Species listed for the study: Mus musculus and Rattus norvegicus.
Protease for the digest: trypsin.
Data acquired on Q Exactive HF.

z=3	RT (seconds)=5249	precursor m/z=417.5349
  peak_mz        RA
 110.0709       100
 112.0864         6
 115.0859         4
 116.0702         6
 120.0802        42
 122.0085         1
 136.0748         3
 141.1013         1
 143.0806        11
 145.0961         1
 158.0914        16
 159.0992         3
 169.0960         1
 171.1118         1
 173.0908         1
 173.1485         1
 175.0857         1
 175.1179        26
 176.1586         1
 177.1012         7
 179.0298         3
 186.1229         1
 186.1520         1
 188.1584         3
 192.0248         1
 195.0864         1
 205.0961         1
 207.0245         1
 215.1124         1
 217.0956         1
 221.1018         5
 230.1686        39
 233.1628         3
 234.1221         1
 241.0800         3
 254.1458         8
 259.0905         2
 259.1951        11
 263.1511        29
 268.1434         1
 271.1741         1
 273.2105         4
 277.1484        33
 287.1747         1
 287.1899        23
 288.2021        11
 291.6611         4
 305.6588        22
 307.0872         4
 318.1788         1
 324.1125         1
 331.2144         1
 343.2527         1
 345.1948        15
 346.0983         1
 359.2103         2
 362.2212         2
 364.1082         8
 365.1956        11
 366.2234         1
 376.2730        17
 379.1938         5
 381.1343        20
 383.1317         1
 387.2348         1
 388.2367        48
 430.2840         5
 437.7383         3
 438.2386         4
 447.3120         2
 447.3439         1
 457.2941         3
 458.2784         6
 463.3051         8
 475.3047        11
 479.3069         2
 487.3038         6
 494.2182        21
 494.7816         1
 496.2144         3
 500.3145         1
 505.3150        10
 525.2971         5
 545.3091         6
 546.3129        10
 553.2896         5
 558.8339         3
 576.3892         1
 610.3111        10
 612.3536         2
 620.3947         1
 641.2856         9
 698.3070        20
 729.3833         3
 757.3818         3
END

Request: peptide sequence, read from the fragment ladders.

Precursor neutral mass is 1249.583 Da (m/z 417.5349, charge state 3+).

y series read C-terminus first; origin at water plus a proton (19.018):
y1 175.1179: +156.1001 = R
y2 324.1125: +148.9946 = C(+45.99)
y3 381.1343: +57.0218 = G
y4 494.2182: +113.0839 = L/I
y5 641.2856: +147.0674 = F
y6 698.3070: +57.0214 = G
Last y ion to whole peptide (MH+): 552.28 = possibly H + W, after taking off the terminal +229.16 (order not shown)

b-ion ladder, read starting at the N-terminus, from a single proton (1.007):
b1 287.1899: +286.1826 = G with the terminal +229.16
b3 553.2896: +266.0997 = possibly E + H (order not shown)
b4 610.3111: +57.0215 = G
b5 757.3818: +147.0707 = F

Partial sequence: [+229.1629]-G[gap 266.0997]GFLGC[+45.9877]R. Each L may be isoleucine.

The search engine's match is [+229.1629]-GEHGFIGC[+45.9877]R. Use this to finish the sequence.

EH accounts for the 266.0997 gap (calc. 266.102).
Calculated mass 1249.590 Da; observed 1249.583 Da.

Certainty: 0.99
Peak annotations:
110.0709: immonium H
112.0864: immonium R-NH3
120.0802: immonium F
158.0914: y1-NH3
171.1118: internal IG
175.1179: y1
177.1012: internal GF-CO
179.0298: internal GC[+45.9877]-CO
195.0864: internal HG
205.0961: internal GF
207.0245: internal GC[+45.9877]
230.1686: cleaved tag
259.1951: a1
268.1434: b3-H2O(2+)
277.1484: b3(2+)
287.1899: b1
305.6588: b4(2+)
307.0872: y2-NH3
318.1788: internal GFI
324.1125: y2
364.1082: y3-NH3
379.1938: b5(2+)
381.1343: y3
388.2367: a2
494.2182: y4
525.2971: a3
553.2896: b3
610.3111: b4
641.2856: y5
698.3070: y6
729.3833: a5
757.3818: b5